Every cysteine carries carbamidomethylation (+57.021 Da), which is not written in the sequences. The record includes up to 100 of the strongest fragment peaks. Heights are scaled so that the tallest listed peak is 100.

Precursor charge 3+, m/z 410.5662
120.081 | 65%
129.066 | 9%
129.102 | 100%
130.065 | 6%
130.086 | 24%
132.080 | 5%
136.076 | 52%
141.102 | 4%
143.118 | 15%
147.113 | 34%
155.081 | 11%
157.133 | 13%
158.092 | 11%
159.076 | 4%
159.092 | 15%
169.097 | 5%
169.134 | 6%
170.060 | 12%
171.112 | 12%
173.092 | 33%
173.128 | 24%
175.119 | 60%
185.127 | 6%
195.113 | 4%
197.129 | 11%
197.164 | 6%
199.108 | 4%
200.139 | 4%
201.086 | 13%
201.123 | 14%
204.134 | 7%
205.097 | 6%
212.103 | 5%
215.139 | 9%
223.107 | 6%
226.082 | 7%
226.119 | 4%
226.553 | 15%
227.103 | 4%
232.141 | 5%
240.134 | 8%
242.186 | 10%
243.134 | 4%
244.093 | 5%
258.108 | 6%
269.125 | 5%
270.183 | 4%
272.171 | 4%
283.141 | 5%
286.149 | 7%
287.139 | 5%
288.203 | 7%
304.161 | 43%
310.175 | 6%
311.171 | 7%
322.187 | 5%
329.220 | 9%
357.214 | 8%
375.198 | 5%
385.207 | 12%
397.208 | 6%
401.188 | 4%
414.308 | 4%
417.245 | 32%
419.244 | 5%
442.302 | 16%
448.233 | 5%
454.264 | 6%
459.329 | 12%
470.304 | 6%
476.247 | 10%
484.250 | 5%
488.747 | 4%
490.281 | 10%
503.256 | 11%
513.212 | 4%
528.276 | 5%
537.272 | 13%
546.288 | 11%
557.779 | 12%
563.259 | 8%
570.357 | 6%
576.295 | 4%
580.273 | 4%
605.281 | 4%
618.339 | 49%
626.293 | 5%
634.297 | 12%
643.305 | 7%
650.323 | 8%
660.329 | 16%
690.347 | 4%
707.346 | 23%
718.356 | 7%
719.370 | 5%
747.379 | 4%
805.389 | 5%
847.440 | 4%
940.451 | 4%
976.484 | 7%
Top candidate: KLSLQNEIER (confidence 99%)
Monoisotopic mass: 1228.6776 Da; Explained intensity: 20%; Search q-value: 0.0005; Source protein: Rad50/SbcC-type AAA domain-containing protein (Ferpe_1043, H9UCA7); Neutral mass: 1228.677 Da; Order taken from the database: K1-L2
Assignments: 175.119: y1; 304.161: y2; 417.245: y3; 442.302: b4; 660.329: y5; 158.092: y1-NH3; 546.288: y4; 242.186: b2; 329.220: b3; 643.305: y5-NH3; 286.149: y2-H2O; 570.357: b5; 528.276: y4-H2O; 414.308: a4

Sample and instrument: In terms of species, the sample is from Fervidobacterium pennivorans DSM 9078. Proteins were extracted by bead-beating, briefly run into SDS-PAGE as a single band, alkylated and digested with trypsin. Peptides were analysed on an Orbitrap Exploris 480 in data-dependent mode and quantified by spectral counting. Conditions of this sample: strain: DSM 9078; genome: CP003260. Protein digestion was performed with trypsin. The instrument was Orbitrap Exploris 480.